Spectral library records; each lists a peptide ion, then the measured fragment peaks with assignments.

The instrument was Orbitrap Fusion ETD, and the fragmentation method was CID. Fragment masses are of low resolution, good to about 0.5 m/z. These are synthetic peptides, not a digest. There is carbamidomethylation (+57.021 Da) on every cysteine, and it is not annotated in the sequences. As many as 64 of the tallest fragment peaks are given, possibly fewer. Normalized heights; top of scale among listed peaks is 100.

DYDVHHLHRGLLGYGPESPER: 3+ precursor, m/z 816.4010
394.2 10 b3
488.2 18 y4
616.0 14 b10^2
630.3 18 b5
631.3 8 b5 isotope
652.5 25
658.5 19
666.4 17
671.1 11
672.5 27 b11^2
673.3 11
683.4 9
685.6 65 y18^3
714.5 21 y6
715.6 21
716.4 14
723.9 20
729.1 47 b12^2
730.0 9
731.3 18
741.4 12
752.3 13
754.5 9
757.6 16 b13^2
767.4 23 b6
768.3 9 b6 isotope
771.4 32 y7
772.3 28
773.4 13
776.6 10
778.3 95 y20^3
781.3 15
784.5 67 y14^2
785.6 17
788.5 10
789.7 10
795.0 14
798.4 68
799.3 42
805.1 21
807.6 42
839.1 24 b14^2
841.1 60 y15^2
867.6 21 b15^2
880.4 11 b7
896.5 11
901.2 9
909.7 100 y16^2
910.6 16
934.4 9 y8
978.3 50 y17^2
979.1 8
980.6 26 b17^2
981.5 10
991.5 42 y9
992.5 12 y9 isotope
1017.5 9 b8
1025.4 8
1027.8 9 y18^2
1029.7 8
1104.5 19 y10
1105.6 8 y10 isotope
1137.3 31 b20^2
1274.7 8 y12
Estimated probability: 0.99

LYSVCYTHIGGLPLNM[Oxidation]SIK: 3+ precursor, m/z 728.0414
249.1 6 a2
277.1 5 b2
346.1 3 b3-18
364.2 2 b3
409.9 24 y7^2
410.9 2
445.3 2 b4-18
535.9 2
560.5 2
579.7 2
592.4 2
597.8 2 b10^2
608.3 3 y5
617.4 2
624.4 2
626.4 8 b11^2
630.2 10 y17-18^3
636.1 3
648.5 4 y12^2
660.0 2
665.0 2
669.0 16
669.9 3
672.4 2
673.8 11 b12-18^2
674.4 8
683.0 28 b12^2
684.0 5
685.0 2
691.0 2
699.1 4 y13^2
700.0 5
701.0 6
706.6 2
709.3 2
710.3 5
711.4 2
716.3 3
717.0 2
719.2 5
780.6 7 y14^2
787.7 2
818.4 48 y7
819.4 16 y7 isotope
820.3 3
860.6 24 y15^2
861.4 6
910.2 12 y16^2
911.1 3
921.7 2
944.7 3
945.5 2
953.7 100 y17^2
954.5 17
955.2 3
988.6 2 y9
1024.5 2 b8
1035.2 6 y18^2
1045.5 4 y10
1046.5 2 y10 isotope
1251.5 4 b11
1252.6 2 b11 isotope
1364.7 8 b12
1365.7 5 b12 isotope
Estimated probability: 0.99

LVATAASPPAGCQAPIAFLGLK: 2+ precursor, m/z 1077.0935
436.3 5
438.3 4 b5-18
507.3 5
525.4 4
569.3 4
577.5 4 y5
578.3 5
596.4 12 b7-18
597.3 4
614.4 7 b7
648.5 5 y6
770.5 69 y15^2
771.6 4
814.0 12 y16^2
858.6 12 y8
861.5 4 b10-18
897.6 4
911.7 4
916.5 4
918.5 5 b11-18
920.8 6
929.6 7 y9
935.7 7
961.8 4
962.7 5
970.7 9
971.6 6
977.7 3
994.9 4
1003.7 6
1012.5 4
1013.3 5
1014.2 5
1023.7 5
1030.5 4
1032.6 7
1033.7 7
1036.6 4
1039.7 4 y10-18
1040.8 6
1044.8 14
1046.0 11
1048.7 8
1049.4 6
1053.8 4
1054.6 6
1055.7 4
1058.7 20
1059.6 12
1067.9 18 p-18^2
1068.7 5
1217.7 6 y11
1274.8 11 y12
1295.6 7 b14
1345.6 4
1442.7 9 y14
1505.8 4 b16
1539.8 100 y15
1540.8 31 y15 isotope
1576.9 5 b17
1612.8 4
1626.9 19 y16
1627.8 6 y16 isotope
1697.9 6 y17
Estimated probability: 0.99